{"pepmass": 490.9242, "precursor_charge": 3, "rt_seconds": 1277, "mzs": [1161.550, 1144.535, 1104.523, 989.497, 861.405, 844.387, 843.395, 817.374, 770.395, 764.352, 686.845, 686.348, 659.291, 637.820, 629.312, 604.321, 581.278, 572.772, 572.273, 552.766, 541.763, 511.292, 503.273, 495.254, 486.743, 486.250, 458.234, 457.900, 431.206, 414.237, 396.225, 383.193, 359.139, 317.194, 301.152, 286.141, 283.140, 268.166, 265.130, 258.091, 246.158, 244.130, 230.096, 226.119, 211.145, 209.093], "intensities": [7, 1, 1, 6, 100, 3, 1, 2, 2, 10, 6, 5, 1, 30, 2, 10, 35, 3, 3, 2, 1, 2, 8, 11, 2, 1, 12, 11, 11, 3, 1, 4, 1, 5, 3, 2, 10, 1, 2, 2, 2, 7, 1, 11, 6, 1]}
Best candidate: VPIGDKPC(+57.02)TWAAR
Confidence: 99%
Cleavages seen: 11 of 12 | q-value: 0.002 | Protein match: Transferrin (LOC113509694, Q6UQ29) | Location: 276-288 | Taxon: Galleria mellonella | Observed mass: 1469.751 Da | Residues whose order the peaks leave open: A12-R13
Peak assignments:
mz,ion
211.145,int PI
230.096,int PC(+57.02)-CO
244.130,int DK
246.158,y2
258.091,int PC(+57.02)
268.166,int PIG
286.141,int IGD
301.152,int GDK
317.194,y3
359.139,int PC(+57.02)T
383.193,int PIGD
414.237,int IGDK
431.206,y7^2
457.900,y12^3
458.234,y12^3+i
486.250,y4-NH3
486.743,y8-NH3^2
495.254,y8^2
503.273,y4
511.292,int PIGDK
552.766,y9^2
572.273,y10-H2O^2
572.772,y10-H2O^2+i
581.278,y10^2
604.321,y5
629.312,y11-NH3^2
637.820,y11^2
686.348,y12^2
686.845,y12^2+i
764.352,y6
843.395,y7-H2O
844.387,y7-NH3
861.405,y7
989.497,y8
1104.523,y9
1161.550,y10

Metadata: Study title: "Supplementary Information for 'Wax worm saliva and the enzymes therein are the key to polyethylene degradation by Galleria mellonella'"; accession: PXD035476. The biological source of the sample is Galleria mellonella. The study asks whether wax worm (Galleria mellonella larva) saliva and its enzymes oxidize and depolymerize polyethylene. Saliva proteins were profiled by shotgun proteomics, and fractions from size exclusion and ion exchange chromatography were analysed to narrow down candidate oxidases. enzyme=trypsin. What were the spectra measured on? Q Exactive HF.